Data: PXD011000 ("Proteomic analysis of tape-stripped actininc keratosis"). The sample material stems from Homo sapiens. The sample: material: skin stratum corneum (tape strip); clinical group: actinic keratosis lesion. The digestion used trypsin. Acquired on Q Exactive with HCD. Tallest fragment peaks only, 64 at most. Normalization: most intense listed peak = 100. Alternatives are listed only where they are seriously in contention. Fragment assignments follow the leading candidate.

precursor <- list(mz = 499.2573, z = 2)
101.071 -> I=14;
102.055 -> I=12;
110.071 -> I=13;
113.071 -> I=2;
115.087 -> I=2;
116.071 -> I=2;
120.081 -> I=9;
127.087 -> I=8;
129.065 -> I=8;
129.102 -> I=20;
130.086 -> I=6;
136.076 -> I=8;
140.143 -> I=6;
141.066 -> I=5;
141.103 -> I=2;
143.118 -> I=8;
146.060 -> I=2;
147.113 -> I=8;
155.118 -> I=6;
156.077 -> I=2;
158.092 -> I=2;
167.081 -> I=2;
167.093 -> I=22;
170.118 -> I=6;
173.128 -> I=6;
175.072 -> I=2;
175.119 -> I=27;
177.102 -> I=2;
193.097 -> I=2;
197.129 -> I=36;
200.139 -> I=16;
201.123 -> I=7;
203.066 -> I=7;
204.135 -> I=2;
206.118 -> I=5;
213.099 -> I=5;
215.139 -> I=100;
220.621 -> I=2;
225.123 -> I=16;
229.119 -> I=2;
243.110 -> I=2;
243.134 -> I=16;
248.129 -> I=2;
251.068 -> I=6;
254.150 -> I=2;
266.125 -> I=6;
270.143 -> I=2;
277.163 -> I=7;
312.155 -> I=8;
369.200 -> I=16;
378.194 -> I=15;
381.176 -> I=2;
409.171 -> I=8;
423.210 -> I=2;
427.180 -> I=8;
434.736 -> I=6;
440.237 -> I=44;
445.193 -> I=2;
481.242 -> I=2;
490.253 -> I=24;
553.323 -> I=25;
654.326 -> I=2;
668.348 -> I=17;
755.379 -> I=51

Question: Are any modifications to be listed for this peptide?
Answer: Affirmative: carbamidomethylation on H7.

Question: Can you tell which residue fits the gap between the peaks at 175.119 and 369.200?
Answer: Observed difference: 194.081. Matching residue: histidine (H) with carbamidomethylation. Residue mass: 194.080.

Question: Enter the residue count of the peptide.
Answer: Residues: 8.

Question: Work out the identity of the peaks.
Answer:
mz,ion
175.119,y1+ +R
369.200,y2+ +H(+57.02)
440.237,y3+ +A
553.323,y4+ +I
277.163,y4++
668.348,y5+ +D
755.379,y6+ +S
378.194,y6++
434.736,y7++ +L
243.134,b2+ +EL
445.193,b4+ +SD
158.092,y1-NH3+
423.210,y3-NH3+
225.123,b2-H2O+
312.155,b3-H2O+
427.180,b4-H2O+
102.055,a1+
215.139,a2+
490.253,precursor-H2O++
173.128,internal LS-CO
175.072,internal SD-CO
201.123,internal LS
203.066,internal SD
229.119,internal DI
266.125,internal AH(+57.02)
110.071,imm(H)

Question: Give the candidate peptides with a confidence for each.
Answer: ELSDIAH(+57.02)R
ID confidence: fairly confident, 90%

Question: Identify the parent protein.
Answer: Fructose-bisphosphate aldolase A (ALDOA, P04075), residues 15 to 22.